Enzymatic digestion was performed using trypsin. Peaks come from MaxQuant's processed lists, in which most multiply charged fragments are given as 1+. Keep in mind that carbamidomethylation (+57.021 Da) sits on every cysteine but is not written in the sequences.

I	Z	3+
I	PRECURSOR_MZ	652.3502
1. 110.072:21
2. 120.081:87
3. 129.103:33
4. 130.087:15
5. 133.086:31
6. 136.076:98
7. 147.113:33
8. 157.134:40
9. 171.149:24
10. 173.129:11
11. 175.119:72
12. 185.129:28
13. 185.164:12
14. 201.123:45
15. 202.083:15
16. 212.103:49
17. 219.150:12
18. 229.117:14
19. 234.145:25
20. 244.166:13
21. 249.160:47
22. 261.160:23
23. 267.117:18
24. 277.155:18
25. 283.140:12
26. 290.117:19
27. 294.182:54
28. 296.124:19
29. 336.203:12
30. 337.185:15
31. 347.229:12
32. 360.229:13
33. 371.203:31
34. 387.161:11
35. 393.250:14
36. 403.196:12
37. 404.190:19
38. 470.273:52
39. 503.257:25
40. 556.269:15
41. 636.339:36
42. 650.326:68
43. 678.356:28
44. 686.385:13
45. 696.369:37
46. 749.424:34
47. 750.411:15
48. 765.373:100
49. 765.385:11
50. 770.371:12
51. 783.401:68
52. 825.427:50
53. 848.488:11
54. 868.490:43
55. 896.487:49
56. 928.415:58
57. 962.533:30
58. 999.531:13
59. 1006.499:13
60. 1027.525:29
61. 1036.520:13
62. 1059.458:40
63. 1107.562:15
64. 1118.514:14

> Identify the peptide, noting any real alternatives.
* VVHNIDFPNAVLSMAISK - confident, 99%

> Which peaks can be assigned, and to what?
imm. H = 110.072, imm. F = 120.081, y1-H2O = 129.103, y1-NH3 = 130.087, y1 = 147.113, a2 = 171.149, y4-NH3^2+ = 201.123, y2 = 234.145, int. PNA = 283.140, int. SMA = 290.117, b3 = 336.203, y3 = 347.229, y6 = 636.339, b6 = 678.356, y7 = 749.424, b7 = 825.427, y8 = 848.488, b9 = 1036.520, b10 = 1107.562

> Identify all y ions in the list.
y1, y2, y3, y6, y7 and y8.

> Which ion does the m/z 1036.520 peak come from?
Peak m/z 1036.520 -> b9: the first 9 residues (VVHNIDFPN), charge 1+.